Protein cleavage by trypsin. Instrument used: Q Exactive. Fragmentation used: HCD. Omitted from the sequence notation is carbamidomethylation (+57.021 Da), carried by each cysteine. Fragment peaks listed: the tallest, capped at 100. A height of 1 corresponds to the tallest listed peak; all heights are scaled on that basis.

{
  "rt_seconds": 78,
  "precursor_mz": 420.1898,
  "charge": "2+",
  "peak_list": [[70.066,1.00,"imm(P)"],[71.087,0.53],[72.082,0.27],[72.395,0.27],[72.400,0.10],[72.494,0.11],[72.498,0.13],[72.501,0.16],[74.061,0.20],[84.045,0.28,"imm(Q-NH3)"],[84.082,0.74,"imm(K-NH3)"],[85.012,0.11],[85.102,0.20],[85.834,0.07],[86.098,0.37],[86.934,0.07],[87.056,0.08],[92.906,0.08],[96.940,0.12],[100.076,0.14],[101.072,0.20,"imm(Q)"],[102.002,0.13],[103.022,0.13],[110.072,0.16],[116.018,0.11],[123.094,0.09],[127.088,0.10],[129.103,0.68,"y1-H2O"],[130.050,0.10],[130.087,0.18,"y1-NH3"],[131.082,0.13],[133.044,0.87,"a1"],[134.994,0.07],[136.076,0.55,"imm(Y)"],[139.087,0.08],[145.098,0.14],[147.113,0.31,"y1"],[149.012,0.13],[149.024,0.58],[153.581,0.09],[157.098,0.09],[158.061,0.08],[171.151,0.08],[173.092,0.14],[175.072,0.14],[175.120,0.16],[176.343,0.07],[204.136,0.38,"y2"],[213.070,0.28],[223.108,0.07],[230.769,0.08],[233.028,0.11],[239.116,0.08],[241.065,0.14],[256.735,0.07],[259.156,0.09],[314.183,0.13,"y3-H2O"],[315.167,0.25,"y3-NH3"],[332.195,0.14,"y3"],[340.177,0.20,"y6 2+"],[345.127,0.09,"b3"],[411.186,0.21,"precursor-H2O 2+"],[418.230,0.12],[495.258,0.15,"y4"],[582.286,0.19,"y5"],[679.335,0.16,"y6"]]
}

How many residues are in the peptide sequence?
7 residues in total.

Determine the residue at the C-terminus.
K, that is, lysine.

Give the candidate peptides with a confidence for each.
{"CPSYQGK": "confident"}

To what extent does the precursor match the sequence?
From the calculated m/z, 420.1894, an error of +0.8 ppm follows.